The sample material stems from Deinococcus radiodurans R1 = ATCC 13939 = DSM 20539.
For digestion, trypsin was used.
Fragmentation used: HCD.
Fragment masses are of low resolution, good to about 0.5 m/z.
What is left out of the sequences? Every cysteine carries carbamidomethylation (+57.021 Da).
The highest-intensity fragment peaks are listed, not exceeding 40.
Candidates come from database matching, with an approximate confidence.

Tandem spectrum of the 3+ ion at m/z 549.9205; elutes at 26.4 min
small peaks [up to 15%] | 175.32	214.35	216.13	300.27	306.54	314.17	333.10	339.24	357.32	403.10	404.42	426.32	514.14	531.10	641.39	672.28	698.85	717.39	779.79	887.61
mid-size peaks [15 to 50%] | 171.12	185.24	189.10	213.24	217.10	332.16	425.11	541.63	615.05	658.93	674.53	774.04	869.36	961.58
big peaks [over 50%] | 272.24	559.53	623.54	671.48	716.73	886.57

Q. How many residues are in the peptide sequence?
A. A total of 15 residues.

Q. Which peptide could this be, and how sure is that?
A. TDDAQGNQEGGFRPR [99%]

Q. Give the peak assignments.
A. 189.10 (a2); 217.10 (b2); 272.24 (y2); 314.17 (b3-H2O); 332.16 (b3); 403.10 (b4); 514.14 (b5-NH3); 531.10 (y9++ or b5); 559.53 (y10++); 623.54 (y11++); 658.93 (y12++); 671.48 (y6-H2O); 672.28 (y6-H2O iso1); 716.73 (y13++); 774.04 (y14++)

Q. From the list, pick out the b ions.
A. b2, b3 and b4.